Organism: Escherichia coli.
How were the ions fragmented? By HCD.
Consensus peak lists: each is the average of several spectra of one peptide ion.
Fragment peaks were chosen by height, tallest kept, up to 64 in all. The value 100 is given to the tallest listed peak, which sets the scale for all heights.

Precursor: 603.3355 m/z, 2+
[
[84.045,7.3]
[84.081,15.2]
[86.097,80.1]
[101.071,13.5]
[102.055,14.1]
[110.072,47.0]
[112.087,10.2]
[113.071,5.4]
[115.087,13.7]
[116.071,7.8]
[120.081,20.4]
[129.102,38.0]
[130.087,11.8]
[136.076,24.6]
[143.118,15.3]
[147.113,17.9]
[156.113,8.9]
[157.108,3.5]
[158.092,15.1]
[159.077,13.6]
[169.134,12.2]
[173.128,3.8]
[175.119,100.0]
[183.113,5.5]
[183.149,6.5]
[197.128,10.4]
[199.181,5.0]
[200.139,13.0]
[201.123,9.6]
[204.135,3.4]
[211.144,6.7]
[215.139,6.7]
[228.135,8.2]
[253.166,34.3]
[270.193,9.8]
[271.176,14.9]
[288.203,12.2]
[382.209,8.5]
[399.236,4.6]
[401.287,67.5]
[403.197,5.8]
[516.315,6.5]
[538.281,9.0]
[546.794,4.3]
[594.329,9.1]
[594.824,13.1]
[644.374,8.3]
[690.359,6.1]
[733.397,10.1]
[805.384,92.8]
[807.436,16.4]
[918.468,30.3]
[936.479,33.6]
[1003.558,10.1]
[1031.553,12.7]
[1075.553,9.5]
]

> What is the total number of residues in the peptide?
9 residues long.

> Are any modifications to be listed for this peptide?
No.

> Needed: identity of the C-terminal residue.
It is arginine (R).

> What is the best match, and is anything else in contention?
  LREYQDIIR (confidence 99%)

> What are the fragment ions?
immonium E-H2O at 84.045, immonium L/I at 86.097, immonium Q at 101.071, immonium E at 102.055, immonium R-NH3 at 112.087, immonium Y at 136.076, y_1-H2O at 157.108, y_1-NH3 at 158.092, y_1 at 175.119, b_2-NH3 at 253.166, b_2 at 270.193, y_2-NH3 at 271.176, y_2 at 288.203, b_3-NH3 at 382.209, b_3 at 399.236, y_3 at 401.287, b_6^2 at 403.197, y_4 at 516.315, y_8-NH3^2 at 538.281, y_8^2 at 546.794, parent-H2O^2 at 594.329, parent-NH3^2 at 594.824, y_5 at 644.374, b_5 at 690.359, b_6 at 805.384, y_6 at 807.436, b_7 at 918.468, y_7 at 936.479, a_8 at 1003.558, b_8 at 1031.553, y_8-NH3 at 1075.553

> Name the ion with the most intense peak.
m/z 175.119 corresponds to y_1, i.e. the last residue (R), charge 1+.